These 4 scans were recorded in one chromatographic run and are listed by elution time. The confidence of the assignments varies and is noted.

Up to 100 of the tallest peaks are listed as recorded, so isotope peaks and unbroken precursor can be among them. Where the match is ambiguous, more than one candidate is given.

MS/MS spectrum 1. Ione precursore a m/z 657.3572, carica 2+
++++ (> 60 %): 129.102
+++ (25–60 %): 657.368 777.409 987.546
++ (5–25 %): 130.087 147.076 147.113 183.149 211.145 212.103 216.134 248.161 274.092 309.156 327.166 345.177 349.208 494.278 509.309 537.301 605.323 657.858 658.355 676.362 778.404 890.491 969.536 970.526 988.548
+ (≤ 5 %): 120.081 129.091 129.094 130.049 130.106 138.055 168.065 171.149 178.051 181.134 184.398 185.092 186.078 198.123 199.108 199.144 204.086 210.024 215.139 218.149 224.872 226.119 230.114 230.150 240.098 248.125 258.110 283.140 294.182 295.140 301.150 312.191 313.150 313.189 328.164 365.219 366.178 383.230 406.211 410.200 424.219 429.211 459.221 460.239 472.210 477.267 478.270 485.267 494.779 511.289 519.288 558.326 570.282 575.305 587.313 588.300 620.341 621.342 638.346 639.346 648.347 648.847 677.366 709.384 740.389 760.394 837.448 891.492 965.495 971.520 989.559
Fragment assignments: 129.102 y1-H2O; 130.087 y1-NH3; 130.106 y1-H2O+i; 147.113 y1; 183.149 internal-PL-CO; 198.123 internal-S[-18.0106]K; 211.145 internal-PL; 212.103 internal-QT-H2O; 215.139 internal-LT; 230.114 internal-QT; 230.150 y2-H2O; 248.161 y2; 283.140 internal-TAQ-H2O; 294.182 internal-PLT-H2O; 301.150 internal-TAQ; 309.156 b3-H2O; 312.191 internal-PLT; 327.166 b3; 328.164 internal-AQQ; 349.208 y3; 383.230 internal-PLTA; 406.211 b4-H2O; 424.219 b4; 429.211 internal-TAQQ; 459.221 internal-QQTT; 460.239 y4-NH3; 477.267 y4; 478.270 y4+i; 485.267 y9-H2O(2+); 494.278 y9(2+); 494.779 y9(2+)+i; 509.309 a5; 511.289 internal-PLTAQ; 519.288 b5-H2O; 537.301 b5; 558.326 y10(2+); 575.305 b11-H2O(2+); 587.313 y5-H2O; 588.300 y5-NH3; 605.323 y5; 620.341 b6-H2O; 621.342 b6-H2O+i; 638.346 b6; 639.346 internal-PLTAQQ; 648.347 precursor-H2O(2+); 648.847 precursor-NH3(2+); 676.362 y6; 677.366 y6+i; 709.384 b7; 760.394 y7-NH3; 777.409 y7; 837.448 b8; 890.491 y8; 891.492 y8+i; 965.495 b9; 969.536 y9-H2O; 970.526 y9-NH3; 987.546 y9; 988.548 y9+i; 989.559 y9+2i
Candidates, best first:
- ES[-18.0106]KPLTAQQTTK, 55%
- E[-18.0106]SKPLTAQQTTK, 35%

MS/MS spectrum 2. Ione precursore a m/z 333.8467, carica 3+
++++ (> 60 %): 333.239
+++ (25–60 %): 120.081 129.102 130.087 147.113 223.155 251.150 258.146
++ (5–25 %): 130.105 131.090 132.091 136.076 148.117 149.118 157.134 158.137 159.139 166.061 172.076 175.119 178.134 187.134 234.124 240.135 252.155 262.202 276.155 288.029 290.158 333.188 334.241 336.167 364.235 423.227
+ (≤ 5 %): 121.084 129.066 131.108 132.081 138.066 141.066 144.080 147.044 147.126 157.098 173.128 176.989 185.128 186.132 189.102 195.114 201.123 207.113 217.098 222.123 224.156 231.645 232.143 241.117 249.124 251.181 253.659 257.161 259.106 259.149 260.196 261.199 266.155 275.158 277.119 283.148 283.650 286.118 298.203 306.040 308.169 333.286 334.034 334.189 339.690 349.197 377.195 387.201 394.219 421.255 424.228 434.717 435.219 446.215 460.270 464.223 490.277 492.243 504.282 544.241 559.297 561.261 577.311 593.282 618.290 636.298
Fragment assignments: 120.081 imm F; 121.084 imm F+i; 129.102 y1-H2O; 130.087 y1-NH3; 130.105 y1-H2O+i; 131.108 y1-H2O+2i; 147.113 y1; 189.102 internal-S[-18.0106]F-CO; 217.098 internal-S[-18.0106]F; 223.155 a2; 249.124 internal-FE-CO; 251.150 b2; 252.155 b2+i; 258.146 y2-H2O; 259.106 internal-FE-H2O; 259.149 y2-H2O+i; 276.155 y2; 277.119 internal-FE; 364.235 b3; 421.255 b4; 423.227 y3; 424.228 y3+i; 434.717 y8-H2O(2+); 435.219 y8-H2O(2+)+i; 490.277 b5-H2O; 492.243 y4; 559.297 b6-H2O; 561.261 y5-H2O; 577.311 b6; 618.290 y6-H2O; 636.298 y6
Candidates, best first:
- IHIGSS[-18.0106]FEK, 70%
- IHIGS[-18.0106]SFEK, 15%
- something else, 15%

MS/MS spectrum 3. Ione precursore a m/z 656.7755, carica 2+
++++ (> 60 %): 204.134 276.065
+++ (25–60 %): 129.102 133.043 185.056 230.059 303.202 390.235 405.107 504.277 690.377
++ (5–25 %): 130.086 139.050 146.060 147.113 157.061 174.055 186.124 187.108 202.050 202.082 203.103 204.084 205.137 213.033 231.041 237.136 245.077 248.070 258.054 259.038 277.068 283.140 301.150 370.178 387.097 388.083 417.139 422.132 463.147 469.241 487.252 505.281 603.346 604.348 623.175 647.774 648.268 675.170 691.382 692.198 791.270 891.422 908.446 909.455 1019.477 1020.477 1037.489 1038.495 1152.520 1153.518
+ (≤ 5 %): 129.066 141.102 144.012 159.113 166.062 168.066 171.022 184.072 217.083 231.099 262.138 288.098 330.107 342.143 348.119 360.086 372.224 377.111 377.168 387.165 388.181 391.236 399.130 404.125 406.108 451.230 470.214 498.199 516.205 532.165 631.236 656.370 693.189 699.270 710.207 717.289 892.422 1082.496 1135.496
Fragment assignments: 129.102 y1-H2O; 130.086 y1-NH3; 133.043 a1; 147.113 y1; 184.072 internal-NS-H2O; 186.124 y2-H2O; 187.108 y2-NH3; 202.082 internal-NS; 204.134 y2; 205.137 y2+i; 217.083 internal-DE-CO; 245.077 internal-DE; 248.070 a2; 258.054 b2-H2O; 276.065 b2; 277.068 b2+i; 283.140 internal-SVN-H2O; 301.150 internal-SVN; 303.202 y3; 330.107 internal-EW[+31.9898]-H2O; 348.119 internal-EW[+31.9898]; 372.224 y4-H2O; 377.111 a3; 387.097 b3-H2O; 388.181 internal-SVNS; 390.235 y4; 391.236 y4+i; 405.107 b3; 406.108 b3+i; 463.147 internal-DEW[+31.9898]; 487.252 y5-NH3; 504.277 y5; 505.281 y5+i; 603.346 y6; 604.348 y6+i; 623.175 b4; 647.774 precursor-H2O(2+); 648.268 precursor-NH3(2+); 690.377 y7; 691.382 y7+i; 692.198 b5-H2O; 710.207 b5; 791.270 b6-H2O; 891.422 y8-NH3; 892.422 y8-NH3+i; 908.446 y8; 909.455 y8+i; 1019.477 y9-H2O; 1020.477 y9-H2O+i; 1037.489 y9; 1038.495 y9+i; 1135.496 y10-NH3; 1152.520 y10; 1153.518 y10+i
Candidates, best first:
- C[+57.0215]DEW[+31.9898]SVNSVGK, 90%

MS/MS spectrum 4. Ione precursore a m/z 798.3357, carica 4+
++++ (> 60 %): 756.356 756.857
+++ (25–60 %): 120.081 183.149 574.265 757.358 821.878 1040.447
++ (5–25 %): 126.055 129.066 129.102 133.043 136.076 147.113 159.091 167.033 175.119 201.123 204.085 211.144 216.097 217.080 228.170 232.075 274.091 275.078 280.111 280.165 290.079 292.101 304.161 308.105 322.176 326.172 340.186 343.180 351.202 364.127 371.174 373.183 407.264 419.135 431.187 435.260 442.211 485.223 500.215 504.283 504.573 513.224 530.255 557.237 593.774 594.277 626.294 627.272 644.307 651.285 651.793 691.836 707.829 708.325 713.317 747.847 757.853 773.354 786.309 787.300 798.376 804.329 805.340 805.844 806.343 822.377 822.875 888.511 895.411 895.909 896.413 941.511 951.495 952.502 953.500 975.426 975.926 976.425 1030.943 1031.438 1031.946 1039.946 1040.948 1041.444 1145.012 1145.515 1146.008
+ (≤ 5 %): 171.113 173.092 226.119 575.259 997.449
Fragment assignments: 120.081 imm F; 133.043 imm C(cam); 183.149 internal-PI-CO; 211.144 internal-PI; 216.097 b2; 275.078 internal-NC[+57.0215]; 280.111 internal-C[+57.0215]F-CO; 290.079 internal-EC[+57.0215]; 304.161 y2; 308.105 internal-C[+57.0215]F; 322.176 internal-PIE-H2O; 326.172 internal-PLD; 340.186 internal-PIE; 371.174 internal-C[+57.0215]PI; 373.183 y3-H3PO4; 431.187 b4; 500.215 internal-C[+57.0215]PIE; 513.224 b5-NH3; 530.255 b5; 593.774 y10-H3PO4(2+); 594.277 y10-H3PO4(2+)+i; 626.294 b6-H2O; 627.272 b6-NH3; 651.285 y11-H3PO4(2+); 651.793 y11-H3PO4(2+)+i; 707.829 y12-H3PO4(2+); 708.325 y12-H3PO4(2+)+i; 756.356 y13-H3PO4(2+); 756.857 y13-H3PO4(2+)+i; 757.358 y13-H3PO4(2+)+2i; 757.853 y13-H3PO4(2+)+3i; 773.354 y6-H3PO4; 787.300 b7-NH3; 804.329 b7; 805.340 y13(2+); 805.844 y13(2+)+i; 806.343 y13(2+)+2i; 821.878 y14-H3PO4(2+); 822.377 y14-H3PO4(2+)+i; 822.875 y14-H3PO4(2+)+2i; 895.411 y15-H3PO4(2+); 895.909 y15-H3PO4(2+)+i; 896.413 y15-H3PO4(2+)+2i; 975.426 y16-H3PO4(2+); 975.926 y16-H3PO4(2+)+i; 976.425 y16-H3PO4(2+)+2i; 1039.946 y17-H3PO4(2+); 1040.447 y17-H3PO4(2+)+i; 1040.948 y17-H3PO4(2+)+2i; 1041.444 y17-H3PO4(2+)+3i; 1145.012 y19-H3PO4(2+); 1145.515 y19-H3PO4(2+)+i; 1146.008 y19-H3PO4(2+)+2i
Candidates, best first:
- TNTNVNC[+57.0215]PIEC[+57.0215]FMPLDVQADREDS[+79.9663]RE, 98%

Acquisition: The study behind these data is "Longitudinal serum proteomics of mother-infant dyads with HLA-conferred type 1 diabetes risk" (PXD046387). Species of origin: Homo sapiens. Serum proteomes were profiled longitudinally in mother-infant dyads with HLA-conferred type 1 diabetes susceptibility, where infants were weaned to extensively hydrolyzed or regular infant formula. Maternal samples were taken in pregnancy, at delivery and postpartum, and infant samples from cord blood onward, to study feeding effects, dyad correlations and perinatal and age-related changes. The sample: material: serum; clinical group: HLA-conferred type 1 diabetes risk; time: time of delivery. The digest was prepared with trypsin. Instrument: Q Exactive HF (fragmentation by HCD).